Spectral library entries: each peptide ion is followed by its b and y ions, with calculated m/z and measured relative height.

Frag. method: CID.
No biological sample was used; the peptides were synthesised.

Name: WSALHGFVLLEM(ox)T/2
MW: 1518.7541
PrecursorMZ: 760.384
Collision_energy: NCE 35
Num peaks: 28
267.101 110 y2
274.119 4 b2
345.156 25 b3
396.144 169 y3
400.198 2 b7++
458.240 22 b4
506.274 8 b9++
509.228 219 y4
588.310 16 y10++
595.299 102 b5
622.312 278 y5
627.338 159 b11++
652.320 32 b6
667.345 14 y12++
700.855 999 b12++
721.380 121 y6
799.389 158 b7
868.448 10 y7
898.457 631 b8
925.470 46 y8
1011.541 656 b9
1062.529 38 y9
1124.625 712 b10
1175.613 33 y10
1246.650 25 y11
1253.668 430 b11
1333.682 2 y12
1400.703 10 b12

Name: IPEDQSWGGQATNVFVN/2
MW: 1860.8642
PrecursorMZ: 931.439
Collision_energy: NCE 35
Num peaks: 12
340.187 11 b3
379.198 205 y3
455.214 38 b4
478.266 42 y4
583.272 138 b5
592.309 83 y5
670.304 155 b6
693.357 131 y6
764.394 157 y7
856.384 999 b7
892.452 132 y8
913.405 815 b8

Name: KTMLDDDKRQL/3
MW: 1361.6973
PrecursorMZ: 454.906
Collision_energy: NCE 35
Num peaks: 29
132.102 3 y1
181.099 2 b3++
230.150 7 b2
260.160 7 y2
272.682 332 y4++
295.154 1 b5++
330.195 964 y5++
361.190 30 b3
387.709 375 y6++
410.181 47 b7++
416.262 82 y3
445.222 107 y7++
474.229 12 b8++
474.274 12 b4
501.764 83 y8++
544.357 43 y4
552.279 16 b9++
567.285 265 y9++
589.301 83 b5
616.309 45 b10++
617.808 999 y10++
659.383 12 y5
704.328 198 b6
774.410 17 y6
819.355 51 b7
889.437 13 y7
1002.521 8 y8
1103.551 1 b9
1133.562 1 y9

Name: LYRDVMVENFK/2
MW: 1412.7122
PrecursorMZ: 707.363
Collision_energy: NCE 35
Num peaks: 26
277.155 26 b2
294.181 203 y2
324.179 1 b5++
384.191 2 y6++
408.224 356 y3
433.256 84 b3
439.234 33 b7++
491.239 14 y8++
503.755 40 b8++
537.267 287 y4
548.283 249 b4
560.776 71 b9++
569.290 70 y9++
634.311 215 b10++
636.335 191 y5
647.351 209 b5
650.821 103 y10++
767.376 172 y6
778.392 420 b6
866.444 185 y7
877.460 876 b7
981.471 152 y8
1006.503 999 b8
1120.546 749 b9
1137.572 24 y9
1267.614 476 b10

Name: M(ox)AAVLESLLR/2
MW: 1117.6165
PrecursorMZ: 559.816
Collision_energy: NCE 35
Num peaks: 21
175.119 22 y1
219.080 285 b2
288.203 72 y2
290.117 272 b3
309.184 1 y5++
389.185 323 b4
401.287 48 y3
415.261 4 y7++
450.779 5 y8++
486.298 3 y9++
488.319 177 y4
502.269 146 b5
617.362 368 y5
631.312 74 b6
718.344 25 b7
730.446 999 y6
829.514 666 y7
831.428 51 b8
900.551 347 y8
944.512 46 b9
971.588 24 y9

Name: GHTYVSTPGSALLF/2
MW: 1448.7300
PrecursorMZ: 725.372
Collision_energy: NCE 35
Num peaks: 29
279.170 116 y2
296.135 7 b3
392.254 20 y3
422.203 2 b8++
450.714 2 b9++
459.199 22 b4
463.292 14 y4
494.230 2 b10++
529.749 70 b11++
550.324 12 y5
558.267 180 b5
586.291 271 b12++
607.345 15 y6
642.833 999 b13++
645.299 95 b6
696.862 10 y13++
704.398 575 y7
746.347 282 b7
805.445 102 y8
843.400 10 b8
892.477 127 y9
900.421 19 b9
987.453 59 b10
991.546 27 y10
1058.490 132 b11
1154.609 14 y11
1171.574 404 b12
1255.657 3 y12
1284.658 27 b13

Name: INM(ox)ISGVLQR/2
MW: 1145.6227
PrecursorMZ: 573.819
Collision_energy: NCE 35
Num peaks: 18
175.119 56 y1
228.134 126 b2
303.178 129 y2
330.195 7 y6++
375.170 356 b3
416.262 389 y3
460.255 320 y8++
488.254 288 b4
515.330 70 y4
517.277 297 y9++
632.307 25 b6
659.383 999 y6
731.376 181 b7
772.468 430 y7
844.460 69 b8
919.503 270 y8
972.518 84 b9
1033.546 16 y9

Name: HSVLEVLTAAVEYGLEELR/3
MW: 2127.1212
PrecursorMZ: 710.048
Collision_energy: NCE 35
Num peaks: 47
209.126 8 y3++
225.098 18 b2
288.203 197 y2
324.167 53 b3
330.190 9 y5++
333.184 23 b6++
358.701 35 y6++
389.727 31 b7++
417.246 362 y3
437.251 328 b4
440.232 281 y7++
440.250 281 b8++
475.769 119 b9++
511.287 731 b10++
546.288 477 y4
554.288 71 y9++
560.822 999 b11++
566.293 108 b5
589.806 73 y10++
625.325 794 y11++
625.343 794 b12++
659.372 362 y5
665.362 220 b6
675.849 92 y12++
716.394 577 y6
732.391 6 y13++
735.385 388 b14++
778.446 142 b7
791.927 228 b15++
856.449 522 b16++
879.457 703 y7
879.493 703 b8
920.970 516 b17++
950.531 203 b9
952.522 4 y17++
977.512 364 b18++
996.038 3 y18++
1008.500 401 y8
1021.568 317 b10
1107.568 99 y9
1120.636 151 b11
1178.605 69 y10
1249.642 132 y11
1249.679 132 b12
1412.742 15 b13
1469.763 7 b14
1582.848 3 b15

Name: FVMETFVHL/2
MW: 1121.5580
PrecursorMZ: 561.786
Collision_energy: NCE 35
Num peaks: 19
247.144 360 b2
258.152 1 y4++
269.161 50 y2
368.229 52 y3
373.198 5 y6++
378.185 46 b3
438.718 195 y7++
488.252 19 y8++
496.239 178 b8++
507.227 69 b4
515.298 141 y4
608.275 52 b5
616.345 162 y5
745.388 234 y6
755.343 20 b6
854.412 29 b7
876.428 999 y7
975.497 18 y8
991.471 20 b8